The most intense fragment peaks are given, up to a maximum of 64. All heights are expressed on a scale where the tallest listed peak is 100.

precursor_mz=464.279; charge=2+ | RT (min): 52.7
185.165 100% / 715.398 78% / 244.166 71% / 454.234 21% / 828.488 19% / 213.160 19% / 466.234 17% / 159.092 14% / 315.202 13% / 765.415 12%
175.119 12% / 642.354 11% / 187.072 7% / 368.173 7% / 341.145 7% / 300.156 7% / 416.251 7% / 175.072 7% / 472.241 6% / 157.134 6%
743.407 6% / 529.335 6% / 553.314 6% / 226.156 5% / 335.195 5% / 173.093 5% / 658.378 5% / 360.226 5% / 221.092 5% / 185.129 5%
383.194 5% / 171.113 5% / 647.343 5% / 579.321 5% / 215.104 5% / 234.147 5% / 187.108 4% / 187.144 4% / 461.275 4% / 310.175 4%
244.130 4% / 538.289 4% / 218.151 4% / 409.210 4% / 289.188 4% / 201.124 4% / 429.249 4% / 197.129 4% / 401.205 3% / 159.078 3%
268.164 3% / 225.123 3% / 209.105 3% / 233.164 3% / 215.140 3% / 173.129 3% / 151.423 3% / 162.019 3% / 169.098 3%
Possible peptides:
1. VLGELTAPK (very likely, 90%)
2. VLGEITAPK (long shot, 5%)
These differ only by I and L, which have the same mass.
Explained intensity: 61%
Backbone bonds with an ion: 7 of 8
Interpreted peaks (top candidate):
244.166	y2
315.202	y3
416.251	y4
529.335	y5
658.378	y6
715.398	y7
828.488	y8
213.160	b2
226.156	y2-H2O
185.165	a2
159.078	int(GE-CO)
169.098	int(AP)
171.113	int(LG)
173.093	int(TA)
187.072	int(GE)
187.144	int(LT-CO)
197.129	int(LT-H2O)
215.140	int(LT)
300.156	int(LGE)
401.205	int(GELT)

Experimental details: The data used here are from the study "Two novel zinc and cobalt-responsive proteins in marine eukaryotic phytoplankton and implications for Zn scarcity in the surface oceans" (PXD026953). Log-phase biomass pooled from duplicate cultures; SDS/HEPES lysis, DTT/iodoacetamide, magnetic bead (SP3-like) cleanup, overnight trypsin digestion; reverse-phase LC-MS/MS on a Q Exactive, technical triplicate injections, spectral counting. Recorded for this sample: organism: Thalassiosira pseudonana; strain: CCMP1335; material: whole cells; treatment: cobalt added (no zinc); time: log phase; medium: EDTA-buffered trace metal seawater medium. Proteolytic enzyme: trypsin. Spectra were acquired on Q Exactive.